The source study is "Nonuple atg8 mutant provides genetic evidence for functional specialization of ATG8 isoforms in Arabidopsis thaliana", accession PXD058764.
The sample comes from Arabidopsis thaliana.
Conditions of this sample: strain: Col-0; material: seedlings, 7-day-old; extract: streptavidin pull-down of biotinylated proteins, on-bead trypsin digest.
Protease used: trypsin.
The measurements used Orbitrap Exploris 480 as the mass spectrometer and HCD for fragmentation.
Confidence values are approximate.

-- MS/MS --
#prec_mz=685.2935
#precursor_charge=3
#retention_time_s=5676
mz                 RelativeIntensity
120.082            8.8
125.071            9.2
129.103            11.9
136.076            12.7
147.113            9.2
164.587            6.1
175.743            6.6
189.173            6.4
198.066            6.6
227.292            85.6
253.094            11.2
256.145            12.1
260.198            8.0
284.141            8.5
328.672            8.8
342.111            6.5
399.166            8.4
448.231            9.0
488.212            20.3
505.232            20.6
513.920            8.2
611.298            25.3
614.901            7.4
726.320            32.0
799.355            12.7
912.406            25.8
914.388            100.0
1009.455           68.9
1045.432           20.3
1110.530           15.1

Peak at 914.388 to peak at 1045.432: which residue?
Measured gap 131.044 versus residue mass 131.040: a match to methionine (M).

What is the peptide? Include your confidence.
SRDEPVDDMPWDYWSR - 0.99

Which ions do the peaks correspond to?
914.388  b_8
1009.455  y_7
726.320  y_5
912.406  y_6
611.298  y_4
505.232  y_7(2+)
1045.432  b_9
488.212  b_4
136.076  imm Y
799.355  b_7
256.145  internal PW-28
448.231  y_3
284.141  internal PW
399.166  internal PWD

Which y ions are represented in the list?
y3, y4, y5, y6 and y7.